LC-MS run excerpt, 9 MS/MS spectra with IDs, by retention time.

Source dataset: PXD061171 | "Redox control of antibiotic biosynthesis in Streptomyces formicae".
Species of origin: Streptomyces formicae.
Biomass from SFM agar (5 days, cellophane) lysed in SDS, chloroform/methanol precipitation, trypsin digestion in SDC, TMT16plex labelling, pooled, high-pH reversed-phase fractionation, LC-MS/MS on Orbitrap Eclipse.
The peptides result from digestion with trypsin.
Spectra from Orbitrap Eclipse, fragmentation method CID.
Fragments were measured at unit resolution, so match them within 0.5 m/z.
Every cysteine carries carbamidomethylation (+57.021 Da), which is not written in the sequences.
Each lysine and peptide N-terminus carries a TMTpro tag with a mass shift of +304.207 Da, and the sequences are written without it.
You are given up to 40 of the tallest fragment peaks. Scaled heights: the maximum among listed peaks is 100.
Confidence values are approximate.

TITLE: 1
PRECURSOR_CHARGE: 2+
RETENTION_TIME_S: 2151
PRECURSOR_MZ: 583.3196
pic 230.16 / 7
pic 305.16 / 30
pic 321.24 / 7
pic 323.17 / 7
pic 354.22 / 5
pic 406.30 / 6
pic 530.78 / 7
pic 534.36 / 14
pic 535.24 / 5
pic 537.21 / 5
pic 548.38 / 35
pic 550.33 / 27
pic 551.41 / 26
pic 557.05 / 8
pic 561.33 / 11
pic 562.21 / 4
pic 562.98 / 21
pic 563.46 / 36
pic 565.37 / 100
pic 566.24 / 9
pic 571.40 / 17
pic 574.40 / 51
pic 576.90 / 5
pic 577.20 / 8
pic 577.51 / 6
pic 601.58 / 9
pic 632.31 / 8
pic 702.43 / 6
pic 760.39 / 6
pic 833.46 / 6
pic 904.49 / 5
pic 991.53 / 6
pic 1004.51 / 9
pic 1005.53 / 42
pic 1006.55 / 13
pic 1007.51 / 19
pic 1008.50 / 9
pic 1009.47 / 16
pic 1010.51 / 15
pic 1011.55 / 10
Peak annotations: 406.30 = b1 | 534.36 = b2 | 574.40 = prec-H2O^2+ | 632.31 = y6 | 702.43 = b4 | 760.39 = y7 | 833.46 = b5 | 904.49 = b6 | 991.53 = b7
Sequence: TQPAMASR
P(correct): 90%
PTMs: only the fixed ones | Chemical formula: C42[13C]7H85N13[15N]2O15S | Theoretical neutral mass: 1164.6246 Da | Bonds covered: 6 of 7 | From protein: Phenylpropionate dioxygenase-related ring-hydroxylating dioxygenase, large terminal subunit (KY5_1142, A0A291Q322) | Order not shown by the fragments: P3-A4

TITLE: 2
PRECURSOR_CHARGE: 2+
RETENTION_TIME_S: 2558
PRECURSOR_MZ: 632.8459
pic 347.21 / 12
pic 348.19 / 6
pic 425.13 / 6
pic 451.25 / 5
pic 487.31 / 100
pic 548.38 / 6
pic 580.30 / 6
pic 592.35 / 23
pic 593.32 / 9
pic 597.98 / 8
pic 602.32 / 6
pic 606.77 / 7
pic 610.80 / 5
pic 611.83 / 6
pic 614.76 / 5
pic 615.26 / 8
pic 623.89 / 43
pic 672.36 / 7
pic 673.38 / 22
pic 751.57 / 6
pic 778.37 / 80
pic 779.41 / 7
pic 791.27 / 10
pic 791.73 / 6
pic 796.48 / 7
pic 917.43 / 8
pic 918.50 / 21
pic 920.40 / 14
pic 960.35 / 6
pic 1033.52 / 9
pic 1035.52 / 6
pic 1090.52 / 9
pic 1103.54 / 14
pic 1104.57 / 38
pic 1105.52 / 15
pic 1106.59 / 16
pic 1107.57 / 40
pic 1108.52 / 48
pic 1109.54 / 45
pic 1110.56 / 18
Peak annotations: 487.31 = y5 | 592.35 = b3 | 593.32 = b3 M+1 | 602.32 = y6 | 623.89 = prec-H2O^2+ | 673.38 = y7 | 778.37 = b5 | 779.41 = b5 M+1 | 920.40 = b7 | 1033.52 = b8 | 1090.52 = b9
Sequence: GTEADAALGR
P(correct): 99%
PTMs: only the fixed ones | Chemical formula: C46[13C]7H90N14[15N]2O19 | Theoretical neutral mass: 1263.6744 Da | Bonds covered: 6 of 9 | From protein: Uncharacterized protein (KY5_2599, A0A291Q801) | Order not shown by the fragments: G1-E3

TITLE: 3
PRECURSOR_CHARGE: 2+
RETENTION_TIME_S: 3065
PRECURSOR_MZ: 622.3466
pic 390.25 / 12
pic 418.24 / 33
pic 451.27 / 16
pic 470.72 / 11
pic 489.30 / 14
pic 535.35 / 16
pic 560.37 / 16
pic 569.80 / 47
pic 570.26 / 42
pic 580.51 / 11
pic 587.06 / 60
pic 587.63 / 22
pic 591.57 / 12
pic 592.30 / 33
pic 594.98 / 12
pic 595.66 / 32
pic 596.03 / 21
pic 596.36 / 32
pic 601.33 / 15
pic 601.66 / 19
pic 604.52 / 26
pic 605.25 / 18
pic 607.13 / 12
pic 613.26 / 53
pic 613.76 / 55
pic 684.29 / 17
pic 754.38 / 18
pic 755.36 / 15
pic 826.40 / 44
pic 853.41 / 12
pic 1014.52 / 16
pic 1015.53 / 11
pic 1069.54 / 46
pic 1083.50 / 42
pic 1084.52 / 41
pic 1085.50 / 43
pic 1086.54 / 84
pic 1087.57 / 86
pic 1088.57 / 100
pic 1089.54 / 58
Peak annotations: 390.25 = a1 | 418.24 = b1 | 470.72 = b6^2+ | 489.30 = b2 | 535.35 = b7^2+ | 560.37 = b3 | 613.26 = prec-H2O^2+ | 684.29 = y5 | 754.38 = b5 | 755.36 = y6 | 826.40 = y7 | 1069.54 = b7
Sequence: LAAGHWER
P(correct): 99%
PTMs: only the fixed ones | Chemical formula: C50[13C]7H87N15[15N]2O14 | Theoretical neutral mass: 1242.6794 Da | Bonds covered: 6 of 7 | From protein: Peptidase, M13 family (PepO) (KY5_7856, A0A291QN07) | Order not shown by the fragments: G4-H5

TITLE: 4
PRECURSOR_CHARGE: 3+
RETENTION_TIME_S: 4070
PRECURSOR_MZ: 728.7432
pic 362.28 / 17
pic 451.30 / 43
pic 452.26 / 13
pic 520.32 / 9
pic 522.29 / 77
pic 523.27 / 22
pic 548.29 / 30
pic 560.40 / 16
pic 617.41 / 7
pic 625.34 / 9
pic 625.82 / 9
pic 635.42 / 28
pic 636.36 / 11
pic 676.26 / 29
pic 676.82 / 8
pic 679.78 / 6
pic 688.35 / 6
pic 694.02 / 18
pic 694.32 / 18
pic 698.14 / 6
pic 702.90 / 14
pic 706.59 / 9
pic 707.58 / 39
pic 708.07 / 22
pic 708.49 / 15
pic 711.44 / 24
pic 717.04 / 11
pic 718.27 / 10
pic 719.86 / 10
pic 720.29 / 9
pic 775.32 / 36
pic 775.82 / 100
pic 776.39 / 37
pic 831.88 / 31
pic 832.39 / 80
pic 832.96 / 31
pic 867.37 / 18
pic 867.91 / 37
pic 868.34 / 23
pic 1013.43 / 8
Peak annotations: 451.30 = y1 | 452.26 = y1 M+1 | 522.29 = y2 | 523.27 = y2 M+1 | 560.40 = b3 | 617.41 = y3-H2O | 625.82 = b9^2+ | 635.42 = y3 | 636.36 = y3 M+1 | 676.26 = b10^2+ | 688.35 = y4-H2O | 698.14 = y10-H2O^2+ | 706.59 = y4 | 775.82 = b12^2+ | 832.39 = b13^2+ | 867.91 = b14^2+
Sequence: AAIPDDAQYTQAIAK
P(correct): 90%
PTMs: only the fixed ones | Chemical formula: C85[13C]14H160N20[15N]4O30 | Theoretical neutral mass: 2183.2083 Da | Bonds covered: 7 of 14 | From protein: Putative lipoprotein (KY5_3299c, A0A291Q9Z6) | Order not shown by the fragments: A1-I3, P4-Y9

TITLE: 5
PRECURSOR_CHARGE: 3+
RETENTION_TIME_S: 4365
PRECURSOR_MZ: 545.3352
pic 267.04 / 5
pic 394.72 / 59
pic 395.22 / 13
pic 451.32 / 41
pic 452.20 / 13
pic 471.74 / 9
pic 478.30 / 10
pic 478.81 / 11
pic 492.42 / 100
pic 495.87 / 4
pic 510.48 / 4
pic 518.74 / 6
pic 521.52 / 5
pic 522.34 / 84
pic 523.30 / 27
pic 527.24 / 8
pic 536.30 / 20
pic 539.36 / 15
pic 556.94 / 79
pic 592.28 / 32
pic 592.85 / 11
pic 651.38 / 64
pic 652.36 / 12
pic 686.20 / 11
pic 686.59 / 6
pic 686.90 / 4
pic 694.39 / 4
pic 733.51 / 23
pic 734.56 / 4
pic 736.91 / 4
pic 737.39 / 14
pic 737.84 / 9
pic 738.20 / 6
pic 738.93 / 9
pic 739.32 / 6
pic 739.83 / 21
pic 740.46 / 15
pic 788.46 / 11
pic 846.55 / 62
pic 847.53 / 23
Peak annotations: 394.72 = y4^2+ | 451.32 = y1 | 492.42 = b6^2+ | 522.34 = y2 | 539.36 = prec-H2O^3+ | 556.94 = b7^2+ | 651.38 = y3 | 652.36 = y3 M+1 | 733.51 = b4 | 734.56 = b4 M+1 | 788.46 = y4 | 846.55 = b5 | 847.53 = b5 M+1
Sequence: FAPLLHEAK
P(correct): 99%
PTMs: only the fixed ones | Chemical formula: C65[13C]14H126N14[15N]4O18 | Theoretical neutral mass: 1632.9849 Da | Bonds covered: 5 of 8 | From protein: Myo-inositol 2-dehydrogenase (KY5_0161c, A0A291Q0G0) | Order not shown by the fragments: F1-L4

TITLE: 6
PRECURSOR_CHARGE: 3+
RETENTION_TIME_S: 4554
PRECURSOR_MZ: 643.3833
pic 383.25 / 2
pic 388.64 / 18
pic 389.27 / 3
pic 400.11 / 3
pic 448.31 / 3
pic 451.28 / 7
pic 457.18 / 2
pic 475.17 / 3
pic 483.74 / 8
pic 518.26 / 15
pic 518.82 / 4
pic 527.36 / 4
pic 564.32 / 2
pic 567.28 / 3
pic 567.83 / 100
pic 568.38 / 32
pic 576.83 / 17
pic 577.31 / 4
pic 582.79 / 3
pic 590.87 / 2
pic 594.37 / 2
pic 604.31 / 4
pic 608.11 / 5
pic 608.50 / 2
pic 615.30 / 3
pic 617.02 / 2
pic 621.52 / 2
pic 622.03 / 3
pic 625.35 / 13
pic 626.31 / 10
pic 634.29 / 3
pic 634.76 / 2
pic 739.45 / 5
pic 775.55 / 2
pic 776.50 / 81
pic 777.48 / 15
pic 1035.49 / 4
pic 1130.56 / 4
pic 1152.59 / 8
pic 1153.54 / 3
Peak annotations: 388.64 = y4^2+ | 451.28 = y1 | 483.74 = b6^2+ | 518.26 = b7-H2O^2+ | 527.36 = b7^2+ | 564.32 = y2 | 567.83 = b8-H2O^2+ | 576.83 = b8^2+ | 615.30 = b3-H2O | 625.35 = b9^2+ | 739.45 = b11^2+ | 776.50 = y4 | 777.48 = y4 M+1 | 1035.49 = b7-H2O | 1152.59 = b8 | 1153.54 = b8 M+1
Sequence: TQVYVASVPDLK
P(correct): 90%
PTMs: only the fixed ones | Chemical formula: C76[13C]14H148N16[15N]4O25 | Theoretical neutral mass: 1927.1276 Da | Bonds covered: 6 of 11 | From protein: Putative lipoprotein (KY5_2470, A0A291Q7F9) | Order not shown by the fragments: T1-A6

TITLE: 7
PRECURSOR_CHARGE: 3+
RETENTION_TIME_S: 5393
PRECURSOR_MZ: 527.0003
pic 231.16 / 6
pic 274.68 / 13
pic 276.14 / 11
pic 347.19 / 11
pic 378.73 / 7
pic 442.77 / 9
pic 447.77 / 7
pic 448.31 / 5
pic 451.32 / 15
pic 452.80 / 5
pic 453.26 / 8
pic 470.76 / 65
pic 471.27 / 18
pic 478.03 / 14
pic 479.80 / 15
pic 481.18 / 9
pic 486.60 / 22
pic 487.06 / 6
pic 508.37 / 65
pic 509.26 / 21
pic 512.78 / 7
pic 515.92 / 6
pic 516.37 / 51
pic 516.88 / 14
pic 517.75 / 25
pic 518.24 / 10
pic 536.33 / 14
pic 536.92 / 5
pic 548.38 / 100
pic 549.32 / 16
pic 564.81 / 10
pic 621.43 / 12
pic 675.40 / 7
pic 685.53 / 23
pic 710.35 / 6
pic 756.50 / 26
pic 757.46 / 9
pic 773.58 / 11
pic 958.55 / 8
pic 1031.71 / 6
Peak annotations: 451.32 = y1 | 453.26 = y6^2+ | 470.76 = b6-H2O^2+ | 479.80 = b6^2+ | 508.37 = y2 | 509.26 = y2 M+1 | 536.33 = b7^2+ | 564.81 = b8^2+ | 621.43 = y3 | 675.40 = b3 | 958.55 = b6
Sequence: ALWPSVLGK
P(correct): 90%
PTMs: only the fixed ones | Chemical formula: C63[13C]14H125N13[15N]4O17 | Theoretical neutral mass: 1577.9790 Da | Bonds covered: 4 of 8 | From protein: MFS transporter (KY5_1443c, A0A291Q411) | Order not shown by the fragments: A1-W3, P4-V6

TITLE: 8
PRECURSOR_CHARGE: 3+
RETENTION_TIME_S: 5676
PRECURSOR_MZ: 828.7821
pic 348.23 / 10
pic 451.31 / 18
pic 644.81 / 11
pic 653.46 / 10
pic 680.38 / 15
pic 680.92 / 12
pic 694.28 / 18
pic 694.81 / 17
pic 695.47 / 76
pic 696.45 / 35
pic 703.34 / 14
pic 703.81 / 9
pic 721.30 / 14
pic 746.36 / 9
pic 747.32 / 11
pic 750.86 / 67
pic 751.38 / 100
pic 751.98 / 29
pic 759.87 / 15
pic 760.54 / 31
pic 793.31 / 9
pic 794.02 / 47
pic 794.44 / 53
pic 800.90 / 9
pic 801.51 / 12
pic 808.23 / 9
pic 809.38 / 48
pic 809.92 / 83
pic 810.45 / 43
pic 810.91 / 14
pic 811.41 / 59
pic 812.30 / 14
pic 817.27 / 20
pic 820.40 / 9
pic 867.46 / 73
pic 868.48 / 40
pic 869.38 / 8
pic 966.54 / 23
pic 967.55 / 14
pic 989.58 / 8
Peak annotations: 348.23 = y3^2+ | 451.31 = y1 | 694.28 = b10-H2O^2+ | 695.47 = y3 | 696.45 = y3 M+1 | 703.81 = b10^2+ | 721.30 = b4 | 750.86 = b11-H2O^2+ | 759.87 = b11^2+ | 809.92 = b12^2+ | 810.45 = y4 | 867.46 = y5 | 868.48 = y5 M+1 | 966.54 = y6 | 967.55 = y6 M+1
Sequence: DLSTPDWNATLVGDPFK
P(correct): 90%
PTMs: only the fixed ones | Chemical formula: C101[13C]14H176N22[15N]4O34 | Theoretical neutral mass: 2483.3193 Da | Bonds covered: 7 of 16 | From protein: Phytanoyl-CoA dioxygenase (KY5_0755c, A0A291Q2L8) | Order not shown by the fragments: D1-T4, P5-T10, P15-F16

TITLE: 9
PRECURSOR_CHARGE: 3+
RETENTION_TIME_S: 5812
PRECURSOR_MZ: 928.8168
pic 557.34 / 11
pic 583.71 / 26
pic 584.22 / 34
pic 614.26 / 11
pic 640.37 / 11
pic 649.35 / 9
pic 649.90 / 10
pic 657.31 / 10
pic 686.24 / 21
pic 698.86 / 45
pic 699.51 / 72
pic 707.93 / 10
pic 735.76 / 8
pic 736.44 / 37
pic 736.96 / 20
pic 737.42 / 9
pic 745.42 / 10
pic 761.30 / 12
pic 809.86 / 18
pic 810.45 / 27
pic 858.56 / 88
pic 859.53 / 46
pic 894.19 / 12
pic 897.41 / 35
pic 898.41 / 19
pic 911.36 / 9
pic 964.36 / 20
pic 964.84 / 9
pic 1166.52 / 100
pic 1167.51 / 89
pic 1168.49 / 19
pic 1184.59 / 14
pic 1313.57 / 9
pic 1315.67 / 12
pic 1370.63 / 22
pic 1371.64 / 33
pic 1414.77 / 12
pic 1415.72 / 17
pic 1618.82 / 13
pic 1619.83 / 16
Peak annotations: 557.34 = y5 | 584.22 = y11^2+ | 657.31 = y12^2+ | 686.24 = y13^2+ | 707.93 = b11^2+ | 736.44 = b12^2+ | 745.42 = b4 | 810.45 = b13^2+ | 858.56 = b5 or b14^2+ | 897.41 = y8 | 898.41 = y8 M+1 | 964.36 = y19^2+ | 1166.52 = y11 | 1167.51 = y11 M+1 | 1313.57 = y12 | 1315.67 = b10 | 1370.63 = y13 | 1414.77 = b11 | 1618.82 = b13 | 1619.83 = b13 M+1
Sequence: VLDLLPDGSTVGFPGDPENGPVER
P(correct): 90%
PTMs: only the fixed ones | Chemical formula: C117[13C]7H195N29[15N]2O41 | Theoretical neutral mass: 2783.4302 Da | Bonds covered: 8 of 23 | From protein: Glycosyltransferase 2-like domain-containing protein (KY5_4303c, A0A291QC89) | Order not shown by the fragments: V1-L4, P6-T10, P14-D16, P17-N19, G20-R24